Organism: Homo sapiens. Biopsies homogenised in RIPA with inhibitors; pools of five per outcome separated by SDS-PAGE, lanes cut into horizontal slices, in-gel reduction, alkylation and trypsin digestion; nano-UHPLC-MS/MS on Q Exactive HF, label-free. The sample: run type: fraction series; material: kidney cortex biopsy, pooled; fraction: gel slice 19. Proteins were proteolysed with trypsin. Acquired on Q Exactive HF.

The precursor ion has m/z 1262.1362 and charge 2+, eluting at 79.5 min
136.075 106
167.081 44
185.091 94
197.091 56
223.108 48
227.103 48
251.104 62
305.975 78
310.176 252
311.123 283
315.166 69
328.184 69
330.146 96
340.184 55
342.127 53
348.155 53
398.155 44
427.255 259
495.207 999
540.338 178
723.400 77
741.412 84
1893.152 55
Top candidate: [Acetyl]-ATLVLNSLQDFQPELFGLPSYE (0.40) / other (0.60)
Measured neutral mass: 2522.258 Da
Assigned peaks: immonium Y = 136.075 | int PS-H2O = 167.081 | int PS = 185.091 | b2-H2O = 197.091 | int SY-CO = 223.108 | int PE = 227.103 | int SY = 251.104 | b3-H2O = 310.176 | y2 = 311.123 | int LNS = 315.166 | b3 = 328.184 | int PSY-H2O = 330.146 | int PEL = 340.184 | int PSY = 348.155 | y3 = 398.155 | b4 = 427.255 | y4 = 495.207 | b5 = 540.338 | b7-H2O = 723.400 | b7 = 741.412